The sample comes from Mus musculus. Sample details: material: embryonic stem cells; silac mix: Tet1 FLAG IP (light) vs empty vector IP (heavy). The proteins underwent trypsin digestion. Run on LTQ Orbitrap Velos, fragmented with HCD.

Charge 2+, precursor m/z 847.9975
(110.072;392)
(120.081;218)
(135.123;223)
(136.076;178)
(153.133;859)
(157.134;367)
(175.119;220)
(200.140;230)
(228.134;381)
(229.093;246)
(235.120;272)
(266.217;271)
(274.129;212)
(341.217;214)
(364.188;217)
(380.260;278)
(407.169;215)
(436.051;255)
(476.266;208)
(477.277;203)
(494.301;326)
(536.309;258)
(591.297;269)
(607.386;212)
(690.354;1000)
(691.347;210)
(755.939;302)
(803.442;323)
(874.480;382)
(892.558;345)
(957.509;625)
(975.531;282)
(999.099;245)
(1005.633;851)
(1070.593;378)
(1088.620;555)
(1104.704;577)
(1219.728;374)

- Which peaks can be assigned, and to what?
  m/z 153.13: y1
m/z 266.22: y2
m/z 380.26: y3
m/z 494.30: y4
m/z 607.39: y5
m/z 892.56: y8
m/z 1005.63: y9
m/z 1104.70: y10
m/z 1219.73: y11
m/z 755.94: y14^2+
m/z 476.27: b5
m/z 591.30: b6
m/z 690.35: b7
m/z 803.44: b8
m/z 874.48: b9
m/z 975.53: b10
m/z 1088.62: b11
m/z 135.12: y1-H2O
m/z 477.28: y4-NH3
m/z 957.51: b10-H2O
m/z 1070.59: b11-H2O
m/z 157.13: a2
m/z 200.14: internal-LN-CO
m/z 228.13: internal-LN
m/z 229.09: internal-NN
m/z 235.12: internal-PH
m/z 341.22: internal-LLN
m/z 407.17: internal-GPHD
m/z 110.07: H immonium

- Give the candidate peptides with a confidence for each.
  1. AIGPHDVLATLLNNLK(+6) | 99%

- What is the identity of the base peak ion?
  m/z 690.354 represents b7, namely the first 7 residues (AIGPHDV), charge 1+.

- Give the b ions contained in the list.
  b5, b6, b7, b8, b9, b10 and b11.

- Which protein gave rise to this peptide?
  Splicing factor 3B subunit 1 (Sf3b1, Q99NB9), residues 1087 to 1102.

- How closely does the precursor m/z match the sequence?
  That is an error of -1.1 ppm, since the calculated m/z is 847.9984.